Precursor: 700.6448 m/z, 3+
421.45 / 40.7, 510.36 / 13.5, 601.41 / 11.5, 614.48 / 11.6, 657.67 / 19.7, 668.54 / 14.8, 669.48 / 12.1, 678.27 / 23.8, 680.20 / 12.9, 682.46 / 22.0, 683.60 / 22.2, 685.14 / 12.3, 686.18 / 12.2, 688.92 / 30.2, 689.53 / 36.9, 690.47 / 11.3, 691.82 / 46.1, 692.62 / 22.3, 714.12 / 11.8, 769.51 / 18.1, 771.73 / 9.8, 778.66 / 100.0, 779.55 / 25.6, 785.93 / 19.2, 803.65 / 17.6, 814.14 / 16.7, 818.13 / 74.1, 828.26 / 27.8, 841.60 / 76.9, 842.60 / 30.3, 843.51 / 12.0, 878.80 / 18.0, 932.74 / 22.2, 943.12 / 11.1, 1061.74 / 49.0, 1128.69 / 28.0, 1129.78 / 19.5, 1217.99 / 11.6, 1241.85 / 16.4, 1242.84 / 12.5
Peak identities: 421.45 y7++, 657.67 y11++, 714.12 y12++, 769.51 y13-H2O++ or b7-H2O, 778.66 y13++, 828.26 y14++, 841.60 y7, 842.60 y7 13C, 878.80 y15++, 943.12 y16++
Candidate: QSETVELDDEIPMGDEHR (prob. 0.90)
Molecular formula: C85H134N24O36S | Monoisotopic mass: 2098.9113 Da | Precursor error: +0.6 ppm | Backbone bonds with an ion: 7 of 17 | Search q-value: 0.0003 | From protein: 26S proteasome non-ATPase regulatory subunit 2 homolog (SELMODRAFT_271706, D8SM49) | Residues: 289-306 | Organism: Selaginella moellendorffii

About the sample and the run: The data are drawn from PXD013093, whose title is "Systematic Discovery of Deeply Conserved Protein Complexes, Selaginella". Species sampled: Selaginella moellendorffii. Sample conditions: run type: fraction series; material: green tissue; extract: native protein extract, size exclusion chromatography; fraction: SEC fraction 04. The peptides result from digestion with trypsin. Mass spectrometer: Orbitrap Fusion Lumos. The fragment scans are low resolution (about ±0.5 m/z).